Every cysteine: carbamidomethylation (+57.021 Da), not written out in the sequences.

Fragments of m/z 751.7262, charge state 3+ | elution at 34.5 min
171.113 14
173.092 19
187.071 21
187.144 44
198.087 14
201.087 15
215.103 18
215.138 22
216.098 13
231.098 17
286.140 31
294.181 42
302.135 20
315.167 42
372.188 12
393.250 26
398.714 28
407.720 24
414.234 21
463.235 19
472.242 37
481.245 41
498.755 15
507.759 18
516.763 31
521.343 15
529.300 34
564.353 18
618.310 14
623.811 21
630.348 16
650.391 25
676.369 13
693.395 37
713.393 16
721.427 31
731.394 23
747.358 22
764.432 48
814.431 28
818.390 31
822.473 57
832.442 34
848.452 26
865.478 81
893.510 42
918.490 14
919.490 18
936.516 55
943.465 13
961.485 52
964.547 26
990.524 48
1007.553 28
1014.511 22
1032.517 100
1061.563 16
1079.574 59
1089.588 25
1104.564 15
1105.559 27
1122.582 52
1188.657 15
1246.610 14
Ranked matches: {"TLKGETTTEAVDAATAEK[+43.0058]VFK": "highly likely"}
PTMs: carbamylation on K18
Formula: C97H161N25O36
Theoretical neutral mass: 2252.1536 Da
Error: +1.4 ppm
Organism: Streptococcus sp.
Order not fixed by the main ion series: T1-L2, K3-E5, F20-K21
Annotated peaks: AV internal at 171.113, AT internal at 173.092, GE internal at 187.071, a2 at 187.144, EA internal at 201.087, VD internal at 215.103, b2 at 215.138, ET internal at 231.098, AVD internal at 286.140, y2 at 294.181, TEA internal at 302.135, KGE internal at 315.167, AEK[+43.0058] internal at 372.188, y3 at 393.250, b8-H2O^2+ at 407.720, b9-H2O^2+ at 472.242, b9^2+ at 481.245, b10-H2O^2+ at 507.759, b10^2+ at 516.763, b5 at 529.300, y4 at 564.353, b12^2+ at 623.811, b6 at 630.348, y5-NH3 at 676.369, y5 at 693.395, b7 at 731.394, y6 at 764.432, b8-H2O at 814.431, b8 at 832.442, y7-NH3 at 848.452, y7 at 865.478, y8-NH3 at 919.490, y8 at 936.516, b9-H2O at 943.465, b9 at 961.485, y9-NH3 at 990.524, y9 at 1007.553, b10-H2O at 1014.511, b10 at 1032.517, y10-H2O at 1104.564, y10-NH3 at 1105.559, y10 at 1122.582, b12 at 1246.610

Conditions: The biological source of the sample is Mus musculus. Sample details: strain: RAW264.7; material: macrophage cell line whole-cell lysate; time: 20 minutes; extract: anti-Gpr54 immunoprecipitation, on-bead tryptic digest. Enzymatic digestion was performed using trypsin. Spectra were recorded on Q Exactive using HCD fragmentation.